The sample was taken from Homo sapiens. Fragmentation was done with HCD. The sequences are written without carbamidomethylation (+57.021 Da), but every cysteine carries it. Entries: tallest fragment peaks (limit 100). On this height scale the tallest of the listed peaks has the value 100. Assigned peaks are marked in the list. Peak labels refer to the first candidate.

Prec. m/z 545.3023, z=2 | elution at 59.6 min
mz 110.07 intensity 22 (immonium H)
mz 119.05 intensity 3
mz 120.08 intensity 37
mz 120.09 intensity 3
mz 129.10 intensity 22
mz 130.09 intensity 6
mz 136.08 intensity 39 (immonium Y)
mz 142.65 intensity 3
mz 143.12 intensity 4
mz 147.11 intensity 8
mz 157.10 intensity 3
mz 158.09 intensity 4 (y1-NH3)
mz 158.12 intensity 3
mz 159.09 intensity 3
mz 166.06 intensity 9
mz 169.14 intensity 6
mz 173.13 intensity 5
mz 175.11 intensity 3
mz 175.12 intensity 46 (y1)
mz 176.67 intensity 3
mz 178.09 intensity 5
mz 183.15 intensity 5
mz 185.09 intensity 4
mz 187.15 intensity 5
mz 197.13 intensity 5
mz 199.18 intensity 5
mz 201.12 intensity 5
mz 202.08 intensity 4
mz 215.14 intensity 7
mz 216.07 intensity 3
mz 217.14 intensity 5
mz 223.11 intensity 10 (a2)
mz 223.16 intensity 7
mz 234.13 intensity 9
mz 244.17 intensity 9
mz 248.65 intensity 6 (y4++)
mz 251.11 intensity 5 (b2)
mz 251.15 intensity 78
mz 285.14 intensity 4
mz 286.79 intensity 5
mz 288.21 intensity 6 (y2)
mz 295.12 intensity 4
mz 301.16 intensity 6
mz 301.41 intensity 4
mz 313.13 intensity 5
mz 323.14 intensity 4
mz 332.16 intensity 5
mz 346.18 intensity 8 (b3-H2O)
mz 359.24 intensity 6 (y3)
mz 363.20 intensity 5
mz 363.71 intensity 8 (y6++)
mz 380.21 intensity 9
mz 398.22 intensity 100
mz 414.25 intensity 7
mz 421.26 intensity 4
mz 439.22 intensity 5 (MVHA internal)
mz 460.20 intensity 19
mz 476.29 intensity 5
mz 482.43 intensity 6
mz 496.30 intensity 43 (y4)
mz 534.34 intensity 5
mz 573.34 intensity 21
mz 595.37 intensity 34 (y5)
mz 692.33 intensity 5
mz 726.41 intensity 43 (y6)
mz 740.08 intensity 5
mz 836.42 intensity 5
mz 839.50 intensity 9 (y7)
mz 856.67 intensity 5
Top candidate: YSIMVHALR (prob. 99%)
Mods: none
Formula: C49H80N14O12S
Matched intensity: 36%
Species: Homo sapiens
Residues the ladder does not order: Y1-S2